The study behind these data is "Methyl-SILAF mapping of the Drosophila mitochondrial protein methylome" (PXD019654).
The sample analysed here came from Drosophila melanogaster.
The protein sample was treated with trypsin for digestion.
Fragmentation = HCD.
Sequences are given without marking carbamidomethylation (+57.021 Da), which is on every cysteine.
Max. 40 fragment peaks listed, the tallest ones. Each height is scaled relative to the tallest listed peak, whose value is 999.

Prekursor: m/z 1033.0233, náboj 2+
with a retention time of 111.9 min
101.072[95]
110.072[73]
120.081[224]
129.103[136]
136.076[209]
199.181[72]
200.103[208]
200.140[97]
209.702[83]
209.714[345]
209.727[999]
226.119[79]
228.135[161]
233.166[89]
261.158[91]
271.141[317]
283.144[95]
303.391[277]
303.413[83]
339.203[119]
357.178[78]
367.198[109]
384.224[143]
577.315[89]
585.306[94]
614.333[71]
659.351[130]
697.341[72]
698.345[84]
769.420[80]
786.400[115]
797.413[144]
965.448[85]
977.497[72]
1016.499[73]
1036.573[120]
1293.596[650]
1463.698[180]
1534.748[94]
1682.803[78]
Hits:
1. QAAIFAGLPTNVCCTTVNK [90%]
Mods: only the fixed ones
Formula: C88H145N25O28S2
Matched intensity: 40%
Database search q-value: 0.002
Residues the ladder does not order: Q1-A2, P9-V17, N18-K19
Annotated peaks: a1 = 101.072, immonium F = 120.081, y1-H2O = 129.103, b2 = 200.103, y2 = 261.158, b3 = 271.141, int(AGLP) = 339.203, b4-NH3 = 367.198, b4 = 384.224, b6-NH3 = 585.306, b7 = 659.351, y11 = 1293.596, y13 = 1463.698, y14 = 1534.748